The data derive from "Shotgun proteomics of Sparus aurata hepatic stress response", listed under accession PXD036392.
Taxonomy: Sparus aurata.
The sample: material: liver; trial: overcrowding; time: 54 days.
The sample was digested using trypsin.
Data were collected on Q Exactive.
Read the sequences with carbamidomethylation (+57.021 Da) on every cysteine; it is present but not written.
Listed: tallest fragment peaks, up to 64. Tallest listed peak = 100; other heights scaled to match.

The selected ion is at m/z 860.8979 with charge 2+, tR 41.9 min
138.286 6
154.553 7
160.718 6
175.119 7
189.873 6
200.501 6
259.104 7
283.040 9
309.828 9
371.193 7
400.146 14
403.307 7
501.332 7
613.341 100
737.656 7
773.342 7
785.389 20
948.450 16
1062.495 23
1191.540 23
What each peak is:
mz,ion
175.119,y1 +R
613.341,y5
785.389,y7 +GD
948.450,y8 +Y
1062.495,y9 +N
1191.540,y10 +E
773.342,b8
400.146,b5-NH3
259.104,int(SGN)
Sequence: TGSGNIENYGDPNQVR
Reliability: 0.90
Calculated monoisotopic mass: 1719.7812 Da
Matched intensity: 74%
Bonds covered: 6 of 15
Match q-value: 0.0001
Neutral mass: 1719.781 Da
Order taken from the database: T1-I6, G10-D11, P12-V15